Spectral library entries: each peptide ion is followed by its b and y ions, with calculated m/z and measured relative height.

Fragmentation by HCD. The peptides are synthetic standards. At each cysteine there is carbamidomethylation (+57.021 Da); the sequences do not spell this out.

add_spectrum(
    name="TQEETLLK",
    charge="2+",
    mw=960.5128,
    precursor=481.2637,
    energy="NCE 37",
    mz=[147.113, 230.114, 260.197, 359.156, 373.281, 474.329, 488.199, 589.246, 603.371, 732.414, 860.472],
    height=[98, 73, 100, 7, 36, 47, 5, 1, 31, 64, 5],
    assignment=["y1", "b2", "y2", "b3", "y3", "y4", "b4", "b5", "y5", "y6", "y7"]
)

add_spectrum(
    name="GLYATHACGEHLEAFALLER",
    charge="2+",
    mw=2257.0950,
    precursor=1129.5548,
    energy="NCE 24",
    mz=[175.119, 304.162, 334.176, 405.213, 417.246, 530.330, 643.320, 714.357, 748.435, 808.398, 819.472, 874.388, 876.928, 921.436, 927.452, 948.515, 962.970, 1044.502, 1060.452, 1061.599, 1197.511, 1198.658, 1310.595, 1327.700, 1384.722, 1439.637, 1510.674, 1544.753, 1615.790, 1657.743, 1752.849, 1853.896],
    height=[53, 21, 16, 14, 30, 21, 45, 79, 15, 13, 20, 31, 100, 15, 80, 42, 52, 40, 47, 27, 21, 48, 26, 15, 39, 29, 21, 79, 71, 28, 23, 15],
    assignment=["y1", "y2", "b3", "b4", "y3", "y4", "b6", "b7", "y6", "y14²⁺", "y7", "b8", "y15²⁺", "b17²⁺", "y16²⁺", "y8", "y17²⁺", "y18²⁺", "b10", "y9", "b11", "y10", "b12", "y11", "y12", "b13", "b14", "y13", "y14", "b15", "y15", "y16"]
)

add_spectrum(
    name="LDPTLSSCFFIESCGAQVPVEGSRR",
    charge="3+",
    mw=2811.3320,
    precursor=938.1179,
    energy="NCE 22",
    mz=[229.118, 400.722, 427.219, 540.303, 627.335, 766.368, 822.910, 896.444, 969.978, 1049.994, 1093.510, 1137.026, 1193.568, 1244.091, 1292.618, 1350.131],
    height=[12, 8, 8, 16, 8, 4, 8, 8, 8, 16, 36, 100, 40, 16, 36, 4],
    assignment=["b2", "y7²⁺", "b4", "b5", "b6", "y14²⁺", "y15²⁺", "y16²⁺", "y17²⁺", "y18²⁺", "y19²⁺", "y20²⁺", "y21²⁺", "y22²⁺", "y23²⁺", "y24²⁺"]
)

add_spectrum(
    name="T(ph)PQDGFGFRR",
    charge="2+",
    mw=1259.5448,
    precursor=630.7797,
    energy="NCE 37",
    mz=[175.119, 331.220, 370.204, 427.717, 491.746, 535.310, 540.273, 739.400, 854.427],
    height=[38, 2, 100, 13, 9, 5, 97, 31, 13],
    assignment=["y1", "y2", "y6²⁺", "y7²⁺", "y8²⁺", "y4", "y9²⁺", "y6", "y7"]
)

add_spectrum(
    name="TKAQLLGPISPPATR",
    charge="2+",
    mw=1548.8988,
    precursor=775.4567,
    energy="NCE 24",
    mz=[175.119, 230.150, 276.167, 301.187, 429.246, 444.257, 541.309, 542.330, 625.367, 628.341, 655.414, 660.885, 712.435, 724.933, 838.478, 895.500, 922.572, 1008.584, 1009.604, 1121.668, 1249.726, 1320.763],
    height=[4, 14, 2, 5, 8, 2, 25, 21, 3, 13, 46, 2, 22, 4, 49, 100, 8, 44, 21, 18, 9, 16],
    assignment=["y1", "b2", "y2", "b3", "b4", "y4", "y5", "b5", "y12²⁺", "y6", "b6", "y13²⁺", "b7", "y14²⁺", "y8", "y9", "b9", "y10", "b10", "y11", "y12", "y13"]
)

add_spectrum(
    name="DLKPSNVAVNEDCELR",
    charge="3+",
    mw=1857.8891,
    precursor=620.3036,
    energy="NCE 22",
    mz=[175.119, 229.118, 288.203, 289.142, 328.174, 346.655, 357.213, 377.708, 411.177, 413.227, 417.246, 462.761, 468.198, 517.732, 519.783, 553.251, 577.276, 584.304, 602.785, 655.341, 692.303, 751.849, 754.409, 815.896, 821.346, 825.446, 842.896, 924.515, 935.389, 1034.457, 1038.558, 1105.494],
    height=[9, 4, 7, 2, 3, 2, 5, 44, 4, 63, 4, 16, 26, 27, 3, 5, 14, 12, 2, 41, 42, 4, 46, 7, 30, 77, 2, 18, 100, 41, 4, 9],
    assignment=["y1", "b2", "y2", "y4²⁺", "b6²⁺", "y5²⁺", "b3", "b7²⁺", "y6²⁺", "b8²⁺", "y3", "b9²⁺", "y7²⁺", "y8²⁺", "b10²⁺", "y9²⁺", "y4", "b11²⁺", "y10²⁺", "b6", "y5", "y13²⁺", "b7", "y14²⁺", "y6", "b8", "b15²⁺", "b9", "y7", "y8", "b10", "y9"]
)

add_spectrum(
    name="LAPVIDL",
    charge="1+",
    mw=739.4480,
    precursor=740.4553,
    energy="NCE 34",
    mz=[132.102, 185.128, 247.129, 282.181, 360.213, 381.250, 459.281, 494.334, 556.334, 627.371],
    height=[3, 8, 13, 42, 31, 43, 3, 7, 100, 4],
    assignment=["y1", "b2", "y2", "b3", "y3", "b4", "y4", "b5", "y5", "y6"]
)

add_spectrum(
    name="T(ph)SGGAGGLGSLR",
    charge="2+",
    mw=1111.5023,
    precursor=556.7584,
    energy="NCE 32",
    mz=[175.119, 269.053, 288.203, 375.235, 394.225, 432.257, 466.251, 545.341, 602.362, 659.383, 730.421, 787.442, 844.464, 931.496],
    height=[4, 2, 1, 3, 1, 15, 1, 6, 14, 34, 10, 100, 12, 15],
    assignment=["y1", "b2", "y2", "y3", "y9²⁺", "y4", "y11²⁺", "y5", "y6", "y7", "y8", "y9", "y10", "y11"]
)